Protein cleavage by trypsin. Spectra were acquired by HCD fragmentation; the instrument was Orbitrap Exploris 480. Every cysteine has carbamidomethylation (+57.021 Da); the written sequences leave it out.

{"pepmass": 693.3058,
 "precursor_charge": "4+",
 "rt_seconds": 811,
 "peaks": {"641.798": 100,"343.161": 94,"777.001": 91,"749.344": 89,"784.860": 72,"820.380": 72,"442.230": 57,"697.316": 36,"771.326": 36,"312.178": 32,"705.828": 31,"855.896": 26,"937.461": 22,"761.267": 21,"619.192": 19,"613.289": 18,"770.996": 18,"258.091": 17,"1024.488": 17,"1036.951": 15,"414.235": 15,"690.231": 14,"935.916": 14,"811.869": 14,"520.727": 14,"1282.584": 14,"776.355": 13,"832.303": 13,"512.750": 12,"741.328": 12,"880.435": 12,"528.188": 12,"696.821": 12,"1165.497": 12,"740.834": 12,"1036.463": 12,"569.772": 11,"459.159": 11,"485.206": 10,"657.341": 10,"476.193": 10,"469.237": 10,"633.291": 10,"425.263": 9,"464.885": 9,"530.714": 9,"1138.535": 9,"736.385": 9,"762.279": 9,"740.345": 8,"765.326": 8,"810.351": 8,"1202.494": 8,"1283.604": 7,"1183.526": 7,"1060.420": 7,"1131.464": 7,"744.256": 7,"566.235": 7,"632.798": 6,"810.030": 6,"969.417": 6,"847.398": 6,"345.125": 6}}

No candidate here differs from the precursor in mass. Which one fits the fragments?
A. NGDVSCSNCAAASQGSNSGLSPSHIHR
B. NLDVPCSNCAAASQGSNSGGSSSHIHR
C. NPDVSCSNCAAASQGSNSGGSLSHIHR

B, sequence NLDVPCSNCAAASQGSNSGGSSSHIHR.

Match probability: 0.99
Explained peaks:
258.091  internal PC
312.178  y2
343.161  b3
345.125  internal PCS
414.235  a4
425.263  y3
442.230  b4
469.237  y9^2
512.750  y10^2
569.772  y11^2
613.289  y12^2
632.798  y13-H2O^2
633.291  y13-NH3^2
641.798  y13^2
690.231  internal PCSNCA
696.821  y14-H2O^2
697.316  y14-NH3^2
705.828  y14^2
736.385  y6
740.345  y15-H2O^2
740.834  y15-NH3^2
749.344  y15^2
776.355  y16-NH3^2
777.001  y23^3
784.860  y16^2
811.869  y17-NH3^2
820.380  y17^2
855.896  y18^2
880.435  y8
935.916  y19^2
937.461  y9
1024.488  y10
1060.420  b9
1131.464  b10
1138.535  y11
1202.494  b11
1282.584  y13